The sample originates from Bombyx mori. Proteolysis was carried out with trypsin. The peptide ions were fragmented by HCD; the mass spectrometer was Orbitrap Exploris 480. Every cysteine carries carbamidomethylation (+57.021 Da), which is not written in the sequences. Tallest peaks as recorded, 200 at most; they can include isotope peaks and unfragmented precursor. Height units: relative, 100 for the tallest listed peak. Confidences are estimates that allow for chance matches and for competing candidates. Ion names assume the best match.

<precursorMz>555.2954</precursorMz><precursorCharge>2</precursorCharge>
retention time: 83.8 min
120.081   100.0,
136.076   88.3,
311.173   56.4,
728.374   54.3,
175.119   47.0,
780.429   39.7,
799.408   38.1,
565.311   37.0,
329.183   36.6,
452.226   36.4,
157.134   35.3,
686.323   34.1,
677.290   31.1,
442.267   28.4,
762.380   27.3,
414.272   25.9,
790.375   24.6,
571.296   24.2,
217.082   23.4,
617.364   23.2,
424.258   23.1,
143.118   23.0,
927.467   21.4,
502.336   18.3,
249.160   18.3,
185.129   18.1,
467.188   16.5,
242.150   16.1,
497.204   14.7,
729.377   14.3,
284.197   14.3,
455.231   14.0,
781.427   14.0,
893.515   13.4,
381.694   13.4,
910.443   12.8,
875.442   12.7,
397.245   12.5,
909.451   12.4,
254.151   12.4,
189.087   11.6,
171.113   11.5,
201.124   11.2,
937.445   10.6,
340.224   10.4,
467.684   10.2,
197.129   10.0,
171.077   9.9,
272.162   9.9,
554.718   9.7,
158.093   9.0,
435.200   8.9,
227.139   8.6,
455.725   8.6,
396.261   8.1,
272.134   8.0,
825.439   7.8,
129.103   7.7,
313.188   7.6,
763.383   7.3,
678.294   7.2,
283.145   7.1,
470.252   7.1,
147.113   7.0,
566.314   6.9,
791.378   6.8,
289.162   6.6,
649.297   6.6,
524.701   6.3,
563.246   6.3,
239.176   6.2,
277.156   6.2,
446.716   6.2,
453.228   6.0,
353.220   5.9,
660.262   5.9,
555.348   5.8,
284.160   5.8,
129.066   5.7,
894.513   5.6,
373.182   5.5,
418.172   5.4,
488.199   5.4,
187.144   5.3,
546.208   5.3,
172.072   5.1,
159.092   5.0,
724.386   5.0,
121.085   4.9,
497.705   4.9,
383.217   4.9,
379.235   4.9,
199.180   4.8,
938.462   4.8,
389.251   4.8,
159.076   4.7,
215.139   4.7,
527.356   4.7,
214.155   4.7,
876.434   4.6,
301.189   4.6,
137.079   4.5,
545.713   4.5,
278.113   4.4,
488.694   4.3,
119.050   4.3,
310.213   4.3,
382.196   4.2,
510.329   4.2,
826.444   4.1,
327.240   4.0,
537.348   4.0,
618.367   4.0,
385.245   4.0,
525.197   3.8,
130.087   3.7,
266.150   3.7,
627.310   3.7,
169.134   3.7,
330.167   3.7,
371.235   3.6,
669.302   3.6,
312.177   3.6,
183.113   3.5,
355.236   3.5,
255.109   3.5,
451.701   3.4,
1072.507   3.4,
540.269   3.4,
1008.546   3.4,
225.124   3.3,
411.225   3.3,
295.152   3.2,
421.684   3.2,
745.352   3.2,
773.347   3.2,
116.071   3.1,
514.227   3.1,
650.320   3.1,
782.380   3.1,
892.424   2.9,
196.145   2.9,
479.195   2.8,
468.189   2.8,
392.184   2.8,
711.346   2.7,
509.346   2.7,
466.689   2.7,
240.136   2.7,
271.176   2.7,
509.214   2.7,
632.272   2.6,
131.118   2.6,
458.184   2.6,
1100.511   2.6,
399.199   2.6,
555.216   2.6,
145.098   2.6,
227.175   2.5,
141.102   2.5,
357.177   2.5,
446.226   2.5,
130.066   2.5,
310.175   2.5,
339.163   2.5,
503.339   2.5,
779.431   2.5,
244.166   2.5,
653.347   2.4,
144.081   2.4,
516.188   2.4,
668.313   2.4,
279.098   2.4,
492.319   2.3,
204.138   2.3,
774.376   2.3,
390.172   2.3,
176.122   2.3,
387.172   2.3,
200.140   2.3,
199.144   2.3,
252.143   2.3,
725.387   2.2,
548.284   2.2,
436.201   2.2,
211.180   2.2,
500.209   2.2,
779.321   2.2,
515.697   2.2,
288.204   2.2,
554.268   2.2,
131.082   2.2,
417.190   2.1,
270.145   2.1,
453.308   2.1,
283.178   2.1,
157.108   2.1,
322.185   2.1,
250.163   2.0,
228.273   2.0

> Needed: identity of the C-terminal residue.
Arginine (R).

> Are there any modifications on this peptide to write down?
Negative.

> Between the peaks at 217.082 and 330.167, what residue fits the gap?
It works out to 113.085, which fits leucine or isoleucine (L/I) (residue mass 113.084).

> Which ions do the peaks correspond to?
175.119 [y1+]; 288.204 [y2+]; 389.251 [y3+]; 502.336 [y4+]; 617.364 [y5+]; 780.429 [y6+]; 893.515 [y7+]; 1008.546 [y8+]; 217.082 [b2+]; 330.167 [b3+]; 157.108 [y1-H2O+]; 158.093 [y1-NH3+]; 271.176 [y2-NH3+]; 189.087 [a2+]; 136.076 [immonium Y]; 137.079 [immonium Y iso1]; 176.122 [y1+ iso1]; 503.339 [y4+ iso1]; 618.367 [y5+ iso1]; 781.427 [y6+ iso1]; 894.513 [y7+ iso1]

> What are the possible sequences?
TDIYDITIR
Reliability: firm, 99%
Close rivals: none found

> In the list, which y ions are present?
y1, y2, y3, y4, y5, y6, y7 and y8.